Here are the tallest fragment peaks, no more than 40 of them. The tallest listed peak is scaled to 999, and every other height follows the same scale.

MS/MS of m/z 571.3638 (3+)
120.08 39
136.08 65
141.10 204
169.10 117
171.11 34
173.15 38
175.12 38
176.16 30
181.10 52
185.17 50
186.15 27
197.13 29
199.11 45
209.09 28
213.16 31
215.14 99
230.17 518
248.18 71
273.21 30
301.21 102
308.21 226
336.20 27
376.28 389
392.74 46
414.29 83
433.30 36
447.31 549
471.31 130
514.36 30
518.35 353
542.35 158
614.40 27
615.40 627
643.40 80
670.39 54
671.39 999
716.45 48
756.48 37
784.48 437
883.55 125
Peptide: [+229.1629]-ALGAELVLTPAAK[+229.1629]
Match probability: 99%
Other possibilities: n/a
Theoretical neutral mass: 1711.0650 Da
Precursor error: +2.7 ppm
Explained intensity: 91%
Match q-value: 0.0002
Stretches of unproven order: none
Fragment ions:
int PA-28 141.10
int PA 169.10
int LG 171.11
int TP-18 181.10
int LV-28 185.17
int LT-18 197.13
int TP 199.11
int LV 213.16
int LT 215.14
intact tag 230.17
a1 273.21
b1 301.21
y4(2+) 308.21
y1 376.28
b2 414.29
y2 447.31
b3 471.31
a4 514.36
y3 518.35
b4 542.35
y4 615.40
a5 643.40
b5 671.39
y5 716.45
a6 756.48
b6 784.48
b7 883.55

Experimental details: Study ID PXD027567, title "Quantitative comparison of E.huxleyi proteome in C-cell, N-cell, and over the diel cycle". The analysed material came from Emiliania huxleyi. Quantitative TMT proteomics of whole-cell Emiliania huxleyi proteome over a 24 hour light/dark cycle, and comparing calcifying C-cells with non-calcifying N-cells. The design samples time points across the diel cycle. The protein sample was treated with trypsin for digestion. Data were collected with HCD fragmentation on Q Exactive HF.